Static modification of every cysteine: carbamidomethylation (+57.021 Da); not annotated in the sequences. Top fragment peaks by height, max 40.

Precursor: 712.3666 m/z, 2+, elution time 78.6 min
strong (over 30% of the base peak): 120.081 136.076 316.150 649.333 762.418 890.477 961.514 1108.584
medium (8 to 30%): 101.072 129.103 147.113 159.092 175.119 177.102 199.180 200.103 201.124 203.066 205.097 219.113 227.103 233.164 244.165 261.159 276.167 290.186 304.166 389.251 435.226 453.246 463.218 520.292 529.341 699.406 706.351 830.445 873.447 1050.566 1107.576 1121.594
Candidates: {"SDLFAQLEMLTR": "very high"}
Error: +0.7 ppm; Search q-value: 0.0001; Organism: Psylliodes chrysocephalus
Peaks accounted for:
mz,ion
961.514,y8
316.150,b3
890.477,y7
762.418,y6
1108.584,y9
120.081,Imm-F
649.333,y5
520.292,y4
203.066,b2
175.119,y1
233.164,int LF-CO
276.167,y2
463.218,b4
261.159,int LF
200.103,int AQ
101.072,Imm-Q
389.251,y3
435.226,a4
873.447,y7-NH3
219.113,int FA

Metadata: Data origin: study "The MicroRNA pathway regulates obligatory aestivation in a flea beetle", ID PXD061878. The sample was taken from Psylliodes chrysocephalus. Conditions of this sample: material: whole body, adult females (pool of 4). Digest: trypsin. Acquired on Q Exactive with HCD.